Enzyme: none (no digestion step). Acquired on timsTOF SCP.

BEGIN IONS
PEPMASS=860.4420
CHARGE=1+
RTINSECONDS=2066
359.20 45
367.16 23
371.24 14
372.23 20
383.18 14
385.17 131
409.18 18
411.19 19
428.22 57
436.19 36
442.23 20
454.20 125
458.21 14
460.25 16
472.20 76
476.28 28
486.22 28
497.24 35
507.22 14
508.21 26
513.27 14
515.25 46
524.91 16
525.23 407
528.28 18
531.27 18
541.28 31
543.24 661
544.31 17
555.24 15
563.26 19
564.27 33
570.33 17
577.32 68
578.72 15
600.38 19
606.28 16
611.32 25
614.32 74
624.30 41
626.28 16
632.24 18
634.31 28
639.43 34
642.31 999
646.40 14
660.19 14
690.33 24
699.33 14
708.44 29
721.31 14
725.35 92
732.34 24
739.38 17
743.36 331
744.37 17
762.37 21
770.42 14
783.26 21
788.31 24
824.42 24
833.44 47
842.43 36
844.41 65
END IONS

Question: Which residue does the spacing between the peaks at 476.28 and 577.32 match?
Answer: The gap comes to 101.04. The residue that fits is threonine (T), residue mass 101.05.

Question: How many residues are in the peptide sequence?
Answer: It contains 9 residues.

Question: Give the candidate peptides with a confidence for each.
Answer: DPATSAVTV
Probability: 0.99

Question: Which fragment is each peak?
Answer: {"y5": 476.28, "y6": 577.32, "b4": 385.17, "b5": 472.20, "b6": 543.24, "b7": 642.31, "b8": 743.36, "y4-H2O": 371.24, "b4-H2O": 367.16, "b5-H2O": 454.20, "b6-H2O": 525.23, "b7-H2O": 624.30, "b8-H2O": 725.35, "a6": 515.25, "a7": 614.32, "prec-H2O": 842.43, "internal-TSAV": 359.20, "internal-PATSA": 428.22, "b8 M+1": 744.37}

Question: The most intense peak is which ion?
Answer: You are looking at b7 at m/z 642.31, which corresponds to the first 7 residues (DPATSAV), charge 1+.

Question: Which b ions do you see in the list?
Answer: b4, b5, b6, b7 and b8.

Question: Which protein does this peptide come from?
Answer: Kelch repeat and BTB domain-containing protein 4 (KBTBD4, Q9NVX7), residues 510 to 518.

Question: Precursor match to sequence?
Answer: Calculation gives m/z 860.4360, hence an error of +7.0 ppm.